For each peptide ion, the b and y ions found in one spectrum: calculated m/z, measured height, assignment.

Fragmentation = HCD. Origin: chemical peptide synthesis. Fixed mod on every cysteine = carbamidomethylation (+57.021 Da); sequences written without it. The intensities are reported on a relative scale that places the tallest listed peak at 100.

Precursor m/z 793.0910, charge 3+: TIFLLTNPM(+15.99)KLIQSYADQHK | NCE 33
147.11 ... 6 (y1), 215.14 ... 100 (b2), 284.17 ... 24 (y2), 362.21 ... 69 (b3)
412.23 ... 24 (y3), 475.29 ... 31 (b4), 527.26 ... 14 (y4), 588.38 ... 3 (b5)
598.29 ... 24 (y5), 689.42 ... 2 (b6), 739.38 ... 2 (y12(2+)), 761.36 ... 19 (y6)
787.90 ... 41 (y13(2+)), 844.92 ... 14 (y14(2+)), 848.39 ... 51 (y7), 895.45 ... 25 (y15(2+))
951.99 ... 25 (y16(2+)), 976.45 ... 40 (y8), 1008.53 ... 14 (y17(2+)), 1082.07 ... 26 (y18(2+))
1089.53 ... 31 (y9), 1202.62 ... 20 (y10), 1288.73 ... 10 (b11), 1330.71 ... 6 (y11)

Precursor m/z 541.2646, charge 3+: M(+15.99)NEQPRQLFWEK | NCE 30
147.11 ... 41 (y1), 262.09 ... 13 (b2), 276.16 ... 14 (y2), 391.13 ... 8 (b3)
462.23 ... 15 (y3), 503.78 ... 5 (y7(2+)), 507.25 ... 3 (b8(2+)), 552.30 ... 100 (y8(2+))
609.30 ... 15 (y4), 616.33 ... 31 (y9(2+)), 680.85 ... 42 (y10(2+)), 722.39 ... 7 (y5)
737.88 ... 34 (y11(2+)), 850.45 ... 2 (y6), 1013.48 ... 3 (b8), 1103.60 ... 3 (y8)

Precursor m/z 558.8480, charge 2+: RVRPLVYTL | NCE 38
132.10 ... 61 (y1), 233.15 ... 100 (y2), 311.71 ... 56 (b5(2+)), 361.25 ... 52 (b6(2+))
412.28 ... 23 (b3), 442.78 ... 46 (b7(2+)), 493.30 ... 48 (b8(2+)), 622.41 ... 16 (b5)
721.48 ... 20 (b6)

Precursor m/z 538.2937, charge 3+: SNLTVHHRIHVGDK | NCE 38
147.11 ... 26 (y1), 202.08 ... 100 (b2), 262.14 ... 10 (y2), 315.17 ... 8 (b3)
319.16 ... 37 (y3), 412.74 ... 5 (y7(2+)), 416.21 ... 2 (b4), 418.23 ... 28 (y4)
473.25 ... 3 (b8(2+)), 481.27 ... 22 (y8(2+)), 549.80 ... 54 (y9(2+)), 555.29 ... 16 (y5)
598.33 ... 3 (b10(2+)), 599.33 ... 28 (y10(2+)), 649.86 ... 49 (y11(2+)), 652.34 ... 1 (b6)
668.37 ... 8 (y6), 706.40 ... 29 (y12(2+)), 733.88 ... 3 (b13(2+)), 763.42 ... 5 (y13(2+))
824.47 ... 17 (y7), 945.50 ... 3 (b8), 961.53 ... 32 (y8), 1098.59 ... 9 (y9)
1197.66 ... 3 (y10)

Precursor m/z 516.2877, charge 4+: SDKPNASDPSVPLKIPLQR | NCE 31
175.12 ... 7 (y1), 203.07 ... 20 (b2), 257.16 ... 18 (y4(2+)), 271.63 ... 1 (b5(2+))
303.18 ... 4 (y2), 307.15 ... 7 (b6(2+)), 313.70 ... 3 (y5(2+)), 322.21 ... 13 (y8(3+))
331.16 ... 3 (b3), 350.67 ... 3 (b7(2+)), 377.75 ... 9 (y6(2+)), 408.18 ... 8 (b8(2+))
416.26 ... 5 (y3), 416.60 ... 22 (y11(3+)), 454.94 ... 1 (y12(3+)), 456.71 ... 1 (b9(2+))
479.58 ... 1 (b14(3+)), 482.82 ... 100 (y8(2+)), 500.22 ... 2 (b10(2+)), 513.31 ... 100 (y4)
517.28 ... 7 (b15(3+)), 532.35 ... 16 (y9(2+)), 542.26 ... 12 (b5), 575.87 ... 12 (y10(2+))
578.00 ... 2 (y16(3+)), 587.32 ... 1 (b17(3+)), 613.29 ... 35 (b6), 620.69 ... 3 (y17(3+))
624.40 ... 95 (y11(2+)), 626.40 ... 29 (y5), 659.04 ... 1 (y18(3+)), 681.91 ... 13 (y12(2+))
700.33 ... 5 (b7), 725.42 ... 7 (y13(2+)), 754.49 ... 22 (y6), 760.94 ... 1 (y14(2+))
815.35 ... 26 (b8), 866.49 ... 2 (y16(2+)), 867.58 ... 6 (y7), 964.63 ... 43 (y8)
999.44 ... 6 (b10), 1063.70 ... 1 (y9), 1098.51 ... 2 (b11), 1150.73 ... 1 (y10)

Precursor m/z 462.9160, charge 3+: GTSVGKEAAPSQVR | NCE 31
159.08 ... 10 (b2), 175.12 ... 6 (y1), 274.19 ... 2 (y2), 293.67 ... 53 (y5(2+))
329.19 ... 3 (y6(2+)), 402.25 ... 7 (y3), 489.28 ... 30 (y4), 493.27 ... 4 (y9(2+))
521.79 ... 9 (y10(2+)), 530.29 ... 1 (b6), 571.32 ... 5 (y11(2+)), 586.33 ... 100 (y5)
614.84 ... 17 (y12(2+)), 657.37 ... 11 (y6), 659.34 ... 6 (b7), 728.40 ... 12 (y7)
730.37 ... 16 (b8), 801.41 ... 6 (b9), 857.45 ... 12 (y8), 1042.56 ... 2 (y10)

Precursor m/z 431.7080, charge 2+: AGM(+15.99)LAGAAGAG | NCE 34
129.07 ... 100 (b2), 147.08 ... 97 (y2), 204.10 ... 25 (y3), 275.14 ... 19 (y4)
276.10 ... 72 (b3), 389.19 ... 22 (b4), 460.22 ... 14 (b5), 517.24 ... 41 (b6)
588.28 ... 97 (b7), 716.34 ... 12 (b9)

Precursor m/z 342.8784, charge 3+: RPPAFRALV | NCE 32
118.09 ... 27 (y1), 231.17 ... 3 (y2), 254.16 ... 90 (b2), 363.21 ... 100 (b6(2+))
398.73 ... 31 (b7(2+)), 422.25 ... 16 (b4), 455.27 ... 9 (b8(2+)), 458.31 ... 10 (y4)
569.32 ... 13 (b5), 605.38 ... 40 (y5), 676.41 ... 21 (y6), 773.47 ... 5 (y7)

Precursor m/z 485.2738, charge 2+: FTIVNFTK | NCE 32
147.11 ... 7 (y1), 248.16 ... 24 (y2), 249.12 ... 37 (b2), 362.21 ... 1 (b3)
395.23 ... 25 (y3), 509.27 ... 47 (y4), 575.32 ... 6 (b5), 608.34 ... 78 (y5)
721.42 ... 100 (y6), 822.47 ... 51 (y7)

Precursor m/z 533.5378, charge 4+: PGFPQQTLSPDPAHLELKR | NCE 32
155.08 ... 21 (b2), 175.12 ... 26 (y1), 302.15 ... 22 (b3), 392.56 ... 15 (y10(3+))
398.25 ... 13 (y6(2+)), 399.20 ... 9 (b4), 416.30 ... 6 (y3), 421.57 ... 5 (y11(3+))
433.76 ... 3 (y7(2+)), 482.29 ... 100 (y8(2+)), 527.26 ... 25 (b5), 539.80 ... 13 (y9(2+))
545.34 ... 7 (y4), 588.33 ... 70 (y10(2+)), 631.85 ... 75 (y11(2+)), 655.32 ... 18 (b6)
658.42 ... 9 (y5), 688.39 ... 17 (y12(2+)), 738.91 ... 8 (y13(2+)), 756.37 ... 15 (b7)
795.48 ... 7 (y6), 963.57 ... 11 (y8), 1175.65 ... 3 (y10)

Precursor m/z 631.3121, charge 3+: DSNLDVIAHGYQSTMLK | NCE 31
147.11 ... 34 (y1), 203.07 ... 32 (b2), 260.20 ... 13 (y2), 317.11 ... 24 (b3)
532.76 ... 67 (y9(2+)), 568.28 ... 30 (y10(2+)), 579.32 ... 15 (y5), 624.82 ... 46 (y11(2+))
674.36 ... 41 (y12(2+)), 731.87 ... 100 (y13(2+)), 788.41 ... 41 (y14(2+)), 845.44 ... 27 (y15(2+))
870.44 ... 20 (y7), 927.46 ... 57 (y8), 1064.52 ... 46 (y9), 1135.56 ... 33 (y10)

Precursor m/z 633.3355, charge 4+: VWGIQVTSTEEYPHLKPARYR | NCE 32
175.12 ... 12 (y1), 286.15 ... 42 (b2), 343.18 ... 39 (b3), 379.89 ... 13 (y9(3+))
520.28 ... 11 (y12(3+)), 520.81 ... 9 (y8(2+)), 569.34 ... 46 (y9(2+)), 584.32 ... 13 (b5)
616.65 ... 10 (y15(3+)), 650.87 ... 34 (y10(2+)), 715.39 ... 49 (y11(2+)), 779.91 ... 49 (y12(2+))
830.43 ... 50 (y13(2+)), 873.95 ... 90 (y14(2+)), 924.47 ... 100 (y15(2+)), 974.01 ... 44 (y16(2+))
1038.04 ... 16 (y17(2+))

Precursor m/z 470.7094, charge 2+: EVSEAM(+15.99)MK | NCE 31
147.11 ... 58 (y1), 229.12 ... 100 (b2), 278.15 ... 41 (y2), 425.19 ... 24 (y3)
496.23 ... 75 (y4), 625.27 ... 21 (y5), 712.30 ... 94 (y6)